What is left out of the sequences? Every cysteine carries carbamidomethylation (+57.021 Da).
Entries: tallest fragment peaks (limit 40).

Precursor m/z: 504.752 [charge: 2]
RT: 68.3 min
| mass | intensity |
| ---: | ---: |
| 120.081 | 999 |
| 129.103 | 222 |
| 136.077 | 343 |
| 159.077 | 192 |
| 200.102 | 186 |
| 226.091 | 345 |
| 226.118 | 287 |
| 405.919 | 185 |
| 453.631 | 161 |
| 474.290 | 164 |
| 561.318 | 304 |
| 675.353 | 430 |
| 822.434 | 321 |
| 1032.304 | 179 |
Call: ADFNSWLR, 0.99
Chemical formula: C46H65N13O13
Monoisotopic mass: 1007.4825 Da
From protein: Nebulin isoform X1 (NEB, A0ABM5F1Q5)
Species: Pogona vitticeps
Precursor neutral mass: 1007.489 Da
Stretches of unproven order: A1-D2, W6-R8
Ions assigned:
120.081	imm. F
159.077	a2
474.290	y3
561.318	y4
675.353	y5
822.434	y6

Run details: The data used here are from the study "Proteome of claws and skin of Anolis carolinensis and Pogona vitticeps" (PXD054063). Species listed for the study: Anolis carolinensis and Pogona vitticeps. Sample details: material: back skin. Digestion of the proteins employed trypsin. Spectra were recorded on Orbitrap Exploris 480 using HCD fragmentation.